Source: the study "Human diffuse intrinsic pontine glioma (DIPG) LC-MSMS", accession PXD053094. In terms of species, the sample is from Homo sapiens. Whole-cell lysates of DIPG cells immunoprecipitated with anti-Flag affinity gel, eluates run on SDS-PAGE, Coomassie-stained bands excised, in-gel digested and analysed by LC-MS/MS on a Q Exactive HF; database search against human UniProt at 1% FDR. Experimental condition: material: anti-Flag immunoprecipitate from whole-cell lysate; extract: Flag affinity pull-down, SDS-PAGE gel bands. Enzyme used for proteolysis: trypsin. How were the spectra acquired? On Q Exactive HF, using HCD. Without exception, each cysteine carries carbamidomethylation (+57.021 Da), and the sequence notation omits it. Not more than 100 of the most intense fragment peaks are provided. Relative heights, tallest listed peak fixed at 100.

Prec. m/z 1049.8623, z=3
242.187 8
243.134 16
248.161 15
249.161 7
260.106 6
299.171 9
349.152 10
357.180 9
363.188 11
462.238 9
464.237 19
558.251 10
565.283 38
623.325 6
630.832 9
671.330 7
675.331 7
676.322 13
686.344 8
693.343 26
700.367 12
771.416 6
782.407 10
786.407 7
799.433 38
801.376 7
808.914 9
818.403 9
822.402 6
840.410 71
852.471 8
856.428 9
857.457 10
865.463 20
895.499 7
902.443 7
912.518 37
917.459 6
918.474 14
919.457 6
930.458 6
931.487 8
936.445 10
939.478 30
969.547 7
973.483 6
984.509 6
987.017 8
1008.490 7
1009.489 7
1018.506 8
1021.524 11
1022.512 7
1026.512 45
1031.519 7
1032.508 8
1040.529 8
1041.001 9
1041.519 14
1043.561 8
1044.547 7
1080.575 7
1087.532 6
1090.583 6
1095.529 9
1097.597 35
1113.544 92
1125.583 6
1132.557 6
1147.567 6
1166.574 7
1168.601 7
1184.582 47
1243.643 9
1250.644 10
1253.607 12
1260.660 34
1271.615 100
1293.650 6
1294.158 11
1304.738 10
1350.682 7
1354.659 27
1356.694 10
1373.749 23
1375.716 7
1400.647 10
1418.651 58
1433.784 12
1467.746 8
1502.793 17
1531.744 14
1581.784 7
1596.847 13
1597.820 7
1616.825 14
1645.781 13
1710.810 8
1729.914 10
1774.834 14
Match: LKSENQVLGQYIENLM(+15.99)SASSVFQTTDTK
Confidence: confident
Modifications: oxidation on M16 | Formula: C135H219N35O49S | Calculated mass: 3146.5442 Da | Cleavages seen: 22 of 27 | Species: Homo sapiens | Neutral mass: 3146.565 Da
Annotated peaks:
248.161 → y2
363.188 → y3
464.237 → y4
565.283 → y5
693.343 → y6
840.410 → y7
939.478 → y8
1026.512 → y9
1113.544 → y10
1184.582 → y11
1271.615 → y12
1418.651 → y13
1531.744 → y14
1645.781 → y15
1774.834 → y16
242.187 → b2
700.367 → b6
799.433 → b7
912.518 → b8
969.547 → b9
1097.597 → b10
1260.660 → b11
630.832 → b11(2+)
1373.749 → b12
1502.793 → b13
1616.825 → b14
808.914 → b14(2+)
1729.914 → b15
865.463 → b15(2+)
675.331 → y6-H2O
676.322 → y6-NH3
822.402 → y7-H2O
1009.489 → y9-NH3
1095.529 → y10-H2O
1166.574 → y11-H2O
1253.607 → y12-H2O
1354.659 → y13-CH4SO
1400.647 → y13-H2O
1581.784 → y15-CH4SO
782.407 → b7-NH3
1080.575 → b10-NH3
1243.643 → b11-NH3
930.458 → b16-NH3(2+)
973.483 → b17-H2O(2+)
243.134 → int. IE
299.171 → int. LGQ
349.152 → int. GQY
357.180 → int. IEN
462.238 → int. LGQY